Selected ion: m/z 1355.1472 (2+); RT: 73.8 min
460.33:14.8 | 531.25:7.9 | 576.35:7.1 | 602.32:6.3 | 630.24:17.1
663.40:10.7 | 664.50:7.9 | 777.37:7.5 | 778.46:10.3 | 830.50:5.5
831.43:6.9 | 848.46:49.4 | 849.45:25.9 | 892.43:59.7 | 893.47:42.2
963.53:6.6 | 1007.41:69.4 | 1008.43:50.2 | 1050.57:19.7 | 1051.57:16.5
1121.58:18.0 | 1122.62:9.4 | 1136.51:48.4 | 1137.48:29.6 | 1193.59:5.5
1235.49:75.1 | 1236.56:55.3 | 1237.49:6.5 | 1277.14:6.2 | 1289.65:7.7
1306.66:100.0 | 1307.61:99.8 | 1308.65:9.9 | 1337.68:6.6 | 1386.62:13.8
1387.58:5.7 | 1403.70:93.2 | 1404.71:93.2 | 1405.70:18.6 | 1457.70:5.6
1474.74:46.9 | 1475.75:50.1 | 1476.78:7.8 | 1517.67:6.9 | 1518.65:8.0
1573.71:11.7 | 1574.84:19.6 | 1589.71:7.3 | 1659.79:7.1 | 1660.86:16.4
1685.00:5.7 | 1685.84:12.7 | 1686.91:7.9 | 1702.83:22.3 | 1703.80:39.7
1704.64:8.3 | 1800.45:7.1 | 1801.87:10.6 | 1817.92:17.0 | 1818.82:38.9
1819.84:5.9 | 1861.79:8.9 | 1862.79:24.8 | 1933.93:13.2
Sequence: [TMT6plex]-DDAVFDDEVAPNAASDNASAEK[TMT6plex]
ID confidence: confident
Modifications: a TMT 6/10/11-plex tag on the N-terminus and a TMT 6/10/11-plex tag on K22; Formula: C108[13C]8H179N27[15N]2O45; Explained intensity: 82%; Backbone bonds with an ion: 17 of 21; Source protein: Beta/gamma crystallin domain-containing protein 1 (CRYBG1, Q9Y4K1); Protein positions: 444-465; Neutral mass: 2708.280 Da
Assigned peaks:
- 1306.66: y11
- 1307.61: y11 iso1
- 1403.70: y12
- 1404.71: y12 iso1
- 1235.49: b9
- 1007.41: b7
- 892.43: b6
- 1236.56: b9 iso1
- 1008.43: b7 iso1
- 1475.75: y13 iso1
- 848.46: y6
- 1136.51: b8
- 1474.74: y13
- 893.47: b6 iso1
- 1137.48: b8 iso1
- 849.45: y6 iso1
- 1702.83: y15
- 1050.57: y8
- 1121.58: y9
- 630.24: b4
- 1817.92: y16
- 1051.57: y8 iso1
- 460.33: b2
- 1386.62: y12-NH3 or b11-NH3
- 1685.84: y15-NH3
- 1573.71: y14
- 663.40: y4
- 778.46: y14-H2O++
- 1122.62: y9 iso1
- 1861.79: b16
- 1518.65: b12 iso1
- 1686.91: y15-NH3 iso1
- 531.25: b3
- 1289.65: y11-NH3
- 777.37: b5
- 576.35: y3
- 1659.79: b14
- 831.43: y6-NH3
- 1517.67: b12
- 963.53: y7
- 602.32: a4
- 1457.70: y13-NH3
- 830.50: y6-H2O

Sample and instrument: Sample origin: Homo sapiens. Sample details: fraction: 2. The peptides result from digestion with trypsin. These are CID spectra acquired on Orbitrap Fusion Lumos. Fragment masses are of low resolution, good to about 0.5 m/z.